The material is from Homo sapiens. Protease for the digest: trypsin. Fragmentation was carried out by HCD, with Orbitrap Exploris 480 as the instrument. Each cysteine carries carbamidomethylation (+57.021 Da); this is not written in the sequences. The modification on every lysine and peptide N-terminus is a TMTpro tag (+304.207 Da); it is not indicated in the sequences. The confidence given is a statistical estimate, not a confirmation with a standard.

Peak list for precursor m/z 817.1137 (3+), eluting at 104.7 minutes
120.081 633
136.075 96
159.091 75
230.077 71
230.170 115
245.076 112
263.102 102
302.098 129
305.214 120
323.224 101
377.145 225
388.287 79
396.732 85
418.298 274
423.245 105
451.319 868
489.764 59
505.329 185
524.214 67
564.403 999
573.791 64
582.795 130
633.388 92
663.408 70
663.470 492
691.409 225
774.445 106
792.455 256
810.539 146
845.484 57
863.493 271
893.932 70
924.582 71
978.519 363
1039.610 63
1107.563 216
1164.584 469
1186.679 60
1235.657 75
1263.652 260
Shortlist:
  LSWTADEGVFDNFVLK - secure, 99%
PTMs: only the fixed ones; Calculated monoisotopic mass: 2448.3186 Da; Matched intensity: 88%; Bonds covered: 15 of 15; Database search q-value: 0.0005; Measured neutral mass: 2448.319 Da
Ions assigned:
120.081 633 F immonium
136.075 96 ?
159.091 75 W immonium
230.077 71 int(DN)
230.170 115 ?
245.076 112 int(DE)
263.102 102 int(FD)
302.098 129 int(DEG)
305.214 120 cleaved tag
323.224 101 ?
377.145 225 int(FDN)
388.287 79 ?
396.732 85 ?
418.298 274 b1
423.245 105 ?
451.319 868 y1
489.764 59 ?
505.329 185 b2
524.214 67 int(FDNF)
564.403 999 y2
573.791 64 ?
582.795 130 ?
633.388 92 ?
663.408 70 a3
663.470 492 y3
691.409 225 b3
774.445 106 b4-H2O
792.455 256 b4
810.539 146 y4
845.484 57 b5-H2O
863.493 271 b5
893.932 70 ?
924.582 71 y5
978.519 363 b6
1039.610 63 y6
1107.563 216 b7
1164.584 469 b8
1186.679 60 y7
1235.657 75 a9
1263.652 260 b9